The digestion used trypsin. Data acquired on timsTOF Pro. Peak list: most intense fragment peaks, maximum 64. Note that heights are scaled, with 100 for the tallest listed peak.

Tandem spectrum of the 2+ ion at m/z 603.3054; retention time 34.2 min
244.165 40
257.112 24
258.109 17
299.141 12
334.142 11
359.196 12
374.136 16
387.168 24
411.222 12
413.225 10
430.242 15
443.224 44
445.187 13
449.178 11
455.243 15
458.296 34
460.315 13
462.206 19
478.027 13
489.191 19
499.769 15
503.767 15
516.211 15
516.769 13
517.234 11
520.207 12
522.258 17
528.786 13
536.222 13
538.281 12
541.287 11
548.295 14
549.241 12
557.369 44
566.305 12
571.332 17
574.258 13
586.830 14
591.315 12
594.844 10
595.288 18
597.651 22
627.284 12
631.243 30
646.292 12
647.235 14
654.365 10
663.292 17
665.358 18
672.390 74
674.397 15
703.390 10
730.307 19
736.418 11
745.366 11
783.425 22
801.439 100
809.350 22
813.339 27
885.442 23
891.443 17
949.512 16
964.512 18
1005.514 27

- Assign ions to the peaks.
  244.165: y2 +PK; 458.296: y4 +TL; 557.369: y5 +V; 672.390: y6 +D; 801.439: y7 +E; 1005.514: y9 +GF; 258.109: b3 +EAG; 783.425: y7-H2O; 387.168: b4-H2O; 516.211: b5-H2O; 631.243: b6-H2O; 730.307: b7-H2O; 334.142: GFE internal

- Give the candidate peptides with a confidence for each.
  #1 EAGFEDVTLPK (prob. 99%)